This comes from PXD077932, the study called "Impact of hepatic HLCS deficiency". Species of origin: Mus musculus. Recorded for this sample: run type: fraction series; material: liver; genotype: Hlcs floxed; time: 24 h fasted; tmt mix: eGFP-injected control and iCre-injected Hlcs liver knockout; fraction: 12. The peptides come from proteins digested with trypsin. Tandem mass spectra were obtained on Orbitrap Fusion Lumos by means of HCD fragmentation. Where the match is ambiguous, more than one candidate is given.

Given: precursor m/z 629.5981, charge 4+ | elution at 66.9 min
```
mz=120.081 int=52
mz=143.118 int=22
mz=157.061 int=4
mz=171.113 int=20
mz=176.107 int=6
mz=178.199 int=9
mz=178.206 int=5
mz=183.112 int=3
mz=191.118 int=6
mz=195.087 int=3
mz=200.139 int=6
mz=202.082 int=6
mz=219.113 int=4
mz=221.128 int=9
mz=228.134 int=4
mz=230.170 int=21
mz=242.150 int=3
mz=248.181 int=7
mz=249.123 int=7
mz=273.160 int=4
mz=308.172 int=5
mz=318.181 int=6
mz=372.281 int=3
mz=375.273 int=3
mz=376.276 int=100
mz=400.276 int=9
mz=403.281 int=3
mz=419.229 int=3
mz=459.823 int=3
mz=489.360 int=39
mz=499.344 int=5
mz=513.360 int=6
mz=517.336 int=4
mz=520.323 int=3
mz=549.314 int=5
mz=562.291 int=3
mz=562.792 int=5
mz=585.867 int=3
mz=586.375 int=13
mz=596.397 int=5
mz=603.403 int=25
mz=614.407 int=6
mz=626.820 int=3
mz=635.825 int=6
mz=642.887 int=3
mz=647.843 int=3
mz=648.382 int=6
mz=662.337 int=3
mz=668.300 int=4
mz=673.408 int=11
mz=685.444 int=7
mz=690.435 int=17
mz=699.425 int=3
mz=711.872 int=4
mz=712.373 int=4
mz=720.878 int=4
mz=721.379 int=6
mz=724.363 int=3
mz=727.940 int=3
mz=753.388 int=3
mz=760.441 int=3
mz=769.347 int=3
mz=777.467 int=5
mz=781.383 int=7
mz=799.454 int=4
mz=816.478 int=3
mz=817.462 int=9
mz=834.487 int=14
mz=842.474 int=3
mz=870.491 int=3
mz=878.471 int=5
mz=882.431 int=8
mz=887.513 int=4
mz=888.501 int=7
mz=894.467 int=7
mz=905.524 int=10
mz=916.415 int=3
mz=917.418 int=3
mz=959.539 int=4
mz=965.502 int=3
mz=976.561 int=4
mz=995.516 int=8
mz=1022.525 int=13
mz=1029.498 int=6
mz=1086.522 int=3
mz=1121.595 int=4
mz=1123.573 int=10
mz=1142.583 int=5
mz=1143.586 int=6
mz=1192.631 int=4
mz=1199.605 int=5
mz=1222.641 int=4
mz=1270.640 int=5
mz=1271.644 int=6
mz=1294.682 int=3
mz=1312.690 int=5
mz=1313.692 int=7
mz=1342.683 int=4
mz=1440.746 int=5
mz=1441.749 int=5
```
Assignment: VAFTGSTEVGHLIQVAAGSSNLK(tmt) (prob. 0.99)
Elemental formula: C108[13C]4H184N29[15N]O35
Monoisotopic mass: 2514.3645 Da
Mass error: -0.5 ppm
Intensity explained: 65%
Bond coverage: 15 of 22
From protein: Aldehyde dehydrogenase, mitochondrial (Aldh2, P47738)
Protein positions: 260-282
Neutral mass: 2514.363 Da
Labelled peaks:
m/z 376.276: y1
m/z 120.081: immonium F
m/z 489.360: y2
m/z 603.403: y3
m/z 143.118: a2
m/z 230.170: tag ion
m/z 171.113: b2
m/z 690.435: y4
m/z 834.487: y6
m/z 586.375: y3-NH3
m/z 673.408: y4-NH3
m/z 905.524: y7
m/z 817.462: y6-NH3
m/z 221.128: int. FT-CO
m/z 249.123: int. FT
m/z 1313.692: b13 M+1
m/z 888.501: y7-NH3
m/z 191.118: int. AF-CO
m/z 200.139: int. QV-CO
m/z 721.379: b14++ M+1
m/z 318.181: b3
m/z 202.082: int. SN
m/z 777.467: y5
m/z 1312.690: b13
m/z 1441.749: b14 M+1
m/z 1440.746: b14
m/z 308.172: int. GHL
m/z 1199.605: b12
m/z 720.878: b14++
m/z 712.373: b14-H2O++ M+1
m/z 959.539: y8-NH3
m/z 976.561: y8
m/z 219.113: int. AF
m/z 887.513: y7-H2O
m/z 711.872: b14-H2O++
m/z 228.134: int. QV
m/z 760.441: y5-NH3
m/z 419.229: b4
m/z 647.843: b13-H2O++
m/z 1086.522: b11
m/z 1294.682: b13-H2O
m/z 816.478: y6-H2O
m/z 242.150: int. IQ
m/z 195.087: int. GH